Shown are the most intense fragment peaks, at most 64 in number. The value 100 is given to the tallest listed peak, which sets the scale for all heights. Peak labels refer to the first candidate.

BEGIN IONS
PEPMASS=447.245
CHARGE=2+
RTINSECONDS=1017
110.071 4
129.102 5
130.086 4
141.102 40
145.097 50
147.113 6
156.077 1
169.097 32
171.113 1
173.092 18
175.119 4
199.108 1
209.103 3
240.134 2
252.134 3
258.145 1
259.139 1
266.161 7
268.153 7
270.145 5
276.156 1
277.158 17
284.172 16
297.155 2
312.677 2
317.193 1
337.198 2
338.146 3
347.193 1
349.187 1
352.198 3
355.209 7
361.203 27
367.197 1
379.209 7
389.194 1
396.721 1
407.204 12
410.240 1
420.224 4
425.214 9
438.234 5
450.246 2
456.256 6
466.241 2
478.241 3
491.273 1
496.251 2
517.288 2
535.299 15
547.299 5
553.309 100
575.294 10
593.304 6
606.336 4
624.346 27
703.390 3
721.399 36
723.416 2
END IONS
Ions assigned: 147.113 y1; 284.172 y2; 355.209 y3; 456.256 y4; 553.309 y5; 277.158 y5²⁺; 624.346 y6; 312.677 y6²⁺; 721.399 y7; 361.203 y7²⁺; 396.721 y8²⁺; 173.092 b2; 270.145 b3; 438.234 b5; 129.102 y1-H2O; 130.086 y1-NH3; 266.161 y2-H2O; 337.198 y3-H2O; 535.299 y5-H2O; 268.153 y5-H2O²⁺; 606.336 y6-H2O; 703.390 y7-H2O; 352.198 y7-H2O²⁺; 252.134 b3-H2O; 420.224 b5-H2O; 145.097 a2; 410.240 a5; 141.102 internal AP-CO; 169.097 internal AP; 171.113 internal PT-CO; 199.108 internal PT; 209.103 internal AH; 240.134 internal APA; 367.197 internal PAPT; 407.204 internal PTAH; 575.294 internal PAPTAH; 110.071 H immonium
Sequences that fit:
1. TAPAPTAHK, 0.99
Theoretical neutral mass: 892.4767 Da | Intensity explained: 89% | Protein: Histone H1.10 (H1-10, Q92522) | Location: 135-143 | Taxon: Homo sapiens | Observed mass: 892.475 Da

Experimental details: Derived from Homo sapiens. Fragmentation type: HCD.